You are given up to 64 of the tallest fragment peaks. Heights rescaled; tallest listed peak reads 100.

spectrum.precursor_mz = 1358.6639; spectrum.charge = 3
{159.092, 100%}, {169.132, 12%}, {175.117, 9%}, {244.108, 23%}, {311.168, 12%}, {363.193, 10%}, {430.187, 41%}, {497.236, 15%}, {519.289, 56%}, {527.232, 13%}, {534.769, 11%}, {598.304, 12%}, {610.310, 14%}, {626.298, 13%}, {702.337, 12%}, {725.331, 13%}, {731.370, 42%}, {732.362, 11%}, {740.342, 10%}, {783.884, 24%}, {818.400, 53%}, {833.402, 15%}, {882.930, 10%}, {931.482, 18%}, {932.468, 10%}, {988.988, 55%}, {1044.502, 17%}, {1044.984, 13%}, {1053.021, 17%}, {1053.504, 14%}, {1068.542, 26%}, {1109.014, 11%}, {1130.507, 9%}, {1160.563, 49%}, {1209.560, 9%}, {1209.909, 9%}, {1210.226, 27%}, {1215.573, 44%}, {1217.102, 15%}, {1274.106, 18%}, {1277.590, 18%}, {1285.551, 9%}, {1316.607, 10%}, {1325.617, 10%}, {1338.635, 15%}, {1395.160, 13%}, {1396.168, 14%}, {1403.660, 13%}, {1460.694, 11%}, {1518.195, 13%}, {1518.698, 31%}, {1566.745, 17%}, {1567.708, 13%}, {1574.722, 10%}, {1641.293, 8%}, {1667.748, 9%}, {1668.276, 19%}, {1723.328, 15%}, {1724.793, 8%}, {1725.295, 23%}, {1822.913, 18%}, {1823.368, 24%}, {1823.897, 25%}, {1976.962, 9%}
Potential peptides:
1. WGWPVNGEIDMLENISQQPDVVYSTFHLSPDGVSTR - 0.90
Modified residues: none | Molecular formula: C182H269N47O58S | Observed mass: 4072.970 Da | Stretches of unproven order: W1-G2, G7-I9, S16-Q17, P19-D20, S24-F26, P30-D31, G32-V33, S34-T35
Fragment matches:
{159.092, 100%} <W immonium>, {169.132, 12%} <n/a>, {175.117, 9%} <y1>, {244.108, 23%} <b2>, {311.168, 12%} <internal-PVN>, {363.193, 10%} <y3>, {430.187, 41%} <b3>, {497.236, 15%} <n/a>, {519.289, 56%} <y5>, {527.232, 13%} <b4>, {534.769, 11%} <y10 2+>, {598.304, 12%} <n/a>, {610.310, 14%} <n/a>, {626.298, 13%} <b5>, {702.337, 12%} <y13 2+>, {725.331, 13%} <n/a>, {731.370, 42%} <y7>, {732.362, 11%} <n/a>, {740.342, 10%} <b6>, {783.884, 24%} <y14 2+>, {818.400, 53%} <y8>, {833.402, 15%} <y15 2+>, {882.930, 10%} <y16 2+>, {931.482, 18%} <y9>, {932.468, 10%} <n/a>, {988.988, 55%} <y18 2+>, {1044.502, 17%} <y19-NH3 2+>, {1044.984, 13%} <n/a>, {1053.021, 17%} <y19 2+>, {1053.504, 14%} <n/a>, {1068.542, 26%} <y10>, {1109.014, 11%} <n/a>, {1130.507, 9%} <n/a>, {1160.563, 49%} <y21 2+>, {1209.560, 9%} <n/a>, {1209.909, 9%} <n/a>, {1210.226, 27%} <n/a>, {1215.573, 44%} <n/a>, {1217.102, 15%} <y22 2+>, {1274.106, 18%} <y23 2+>, {1277.590, 18%} <n/a>, {1285.551, 9%} <b11>, {1316.607, 10%} <n/a>, {1325.617, 10%} <n/a>, {1338.635, 15%} <y24 2+>, {1395.160, 13%} <y25 2+>, {1396.168, 14%} <n/a>, {1403.660, 13%} <y13>, {1460.694, 11%} <y26 2+>, {1518.195, 13%} <y27 2+>, {1518.698, 31%} <y27 2+ isotope>, {1566.745, 17%} <y14>, {1567.708, 13%} <n/a>, {1574.722, 10%} <n/a>, {1641.293, 8%} <n/a>, {1667.748, 9%} <n/a>, {1668.276, 19%} <n/a>, {1723.328, 15%} <n/a>, {1724.793, 8%} <y31 2+>, {1725.295, 23%} <y31 2+ isotope>, {1822.913, 18%} <y33 2+>, {1823.368, 24%} <n/a>, {1823.897, 25%} <n/a>, {1976.962, 9%} <y18>

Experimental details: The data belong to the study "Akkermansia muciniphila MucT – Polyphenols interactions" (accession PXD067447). Sample from Akkermansia muciniphila ATCC BAA-835. Sample conditions: strain: MucT (ATCC BAA-835); material: cells; medium: basal medium; treatment: vehicle control; time: 21 h. The protease here was trypsin. The spectra come from Orbitrap Exploris 480, and fragmentation was by HCD.